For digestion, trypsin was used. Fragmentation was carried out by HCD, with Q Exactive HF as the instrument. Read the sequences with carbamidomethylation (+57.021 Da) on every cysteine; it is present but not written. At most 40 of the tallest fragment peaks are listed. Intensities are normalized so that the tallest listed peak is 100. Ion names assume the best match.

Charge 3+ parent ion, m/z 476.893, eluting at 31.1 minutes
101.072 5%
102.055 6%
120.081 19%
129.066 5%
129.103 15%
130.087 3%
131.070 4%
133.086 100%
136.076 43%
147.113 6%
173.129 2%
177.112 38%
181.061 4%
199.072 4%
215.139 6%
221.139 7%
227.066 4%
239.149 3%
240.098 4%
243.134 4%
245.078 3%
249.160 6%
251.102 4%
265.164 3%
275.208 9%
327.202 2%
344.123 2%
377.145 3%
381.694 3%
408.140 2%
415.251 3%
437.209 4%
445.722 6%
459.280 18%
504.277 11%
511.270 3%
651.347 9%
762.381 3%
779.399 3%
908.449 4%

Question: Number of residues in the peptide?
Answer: Residues: 12.

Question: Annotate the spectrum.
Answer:
y1 147.113
y2 275.208
y5 504.277
y6 651.347
y7 779.399
y8 908.449
y9(2+) 511.270
b2 245.078
b3 408.140
y1-18 129.103
y1-17 130.087
y7-17 762.381
y7-17(2+) 381.694
y8-18(2+) 445.722
b2-18 227.066
a1 102.055
FGGD internal 377.145
imm(Q) 101.072
imm(F) 120.081
imm(Y) 136.076

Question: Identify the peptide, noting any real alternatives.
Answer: EDYLEQFGGDKK
Chance of being right: 99%

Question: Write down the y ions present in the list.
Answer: y1, y2, y5, y6, y7, y8 and y9.

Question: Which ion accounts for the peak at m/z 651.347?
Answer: m/z 651.347 is labelled y6, which refers to the last 6 residues (FGGDKK), charge 1+.

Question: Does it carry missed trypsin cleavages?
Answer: 1, namely after K11.

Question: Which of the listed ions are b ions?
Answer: b2 and b3.